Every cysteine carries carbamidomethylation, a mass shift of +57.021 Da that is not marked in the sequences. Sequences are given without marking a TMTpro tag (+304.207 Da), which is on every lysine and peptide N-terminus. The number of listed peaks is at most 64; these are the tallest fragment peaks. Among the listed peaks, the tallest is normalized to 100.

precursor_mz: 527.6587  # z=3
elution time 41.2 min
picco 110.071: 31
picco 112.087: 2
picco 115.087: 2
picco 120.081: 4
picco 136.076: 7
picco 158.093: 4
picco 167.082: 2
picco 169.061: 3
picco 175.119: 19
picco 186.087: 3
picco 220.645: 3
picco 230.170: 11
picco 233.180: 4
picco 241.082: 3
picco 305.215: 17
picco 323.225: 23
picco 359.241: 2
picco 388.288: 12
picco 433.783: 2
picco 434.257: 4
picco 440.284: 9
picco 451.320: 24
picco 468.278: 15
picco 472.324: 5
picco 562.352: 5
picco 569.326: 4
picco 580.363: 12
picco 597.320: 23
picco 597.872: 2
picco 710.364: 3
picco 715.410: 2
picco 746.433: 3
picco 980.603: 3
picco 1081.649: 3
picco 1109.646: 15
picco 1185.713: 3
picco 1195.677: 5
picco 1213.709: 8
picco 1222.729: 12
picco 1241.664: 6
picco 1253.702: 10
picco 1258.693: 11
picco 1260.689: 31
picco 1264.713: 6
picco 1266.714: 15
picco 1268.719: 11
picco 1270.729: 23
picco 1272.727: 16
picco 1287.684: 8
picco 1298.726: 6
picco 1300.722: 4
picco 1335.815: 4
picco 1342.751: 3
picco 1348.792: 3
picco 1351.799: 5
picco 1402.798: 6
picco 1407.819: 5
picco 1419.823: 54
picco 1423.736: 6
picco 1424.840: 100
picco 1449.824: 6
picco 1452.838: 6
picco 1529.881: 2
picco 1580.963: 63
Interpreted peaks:
175.12 → y1 +R
359.24 → y3 +IA
472.32 → y4 +I
715.41 → y6 +NE
434.26 → b1 +E
433.78 → b2 2+ +K
980.60 → b3 +N
1109.65 → b4 +E
1222.73 → b5 +I
1335.82 → b6 +I
158.09 → y1-NH3
1081.65 → a4
1580.96 → parent
112.09 → imm. R-NH3
305.22 → intact tag
Proposed peptide: EKNEIIAR
Confidence: highly likely
Calculated mass: 1579.9543 Da; Bonds covered: 7 of 7; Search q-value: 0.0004; Source protein: RUN and FYVE domain containing 2 (Rufy2, A0A0G2K4D6); Organism: Rattus norvegicus; Measured neutral mass: 1579.954 Da; Stretches of unproven order: none

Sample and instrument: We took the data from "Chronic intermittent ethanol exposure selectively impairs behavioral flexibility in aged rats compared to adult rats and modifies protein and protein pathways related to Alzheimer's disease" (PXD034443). The specimen is from Rattus norvegicus. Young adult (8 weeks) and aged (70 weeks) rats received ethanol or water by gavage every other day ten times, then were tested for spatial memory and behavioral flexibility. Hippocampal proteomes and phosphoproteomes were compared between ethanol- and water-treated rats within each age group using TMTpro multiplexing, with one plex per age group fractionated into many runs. Experimental condition: material: hippocampus; time: young adult (8 weeks old at start); tmt mix: ethanol gavage and water gavage rats; fraction: 1. The proteins underwent trypsin digestion. The experiment used Q Exactive HF as its mass spectrometer.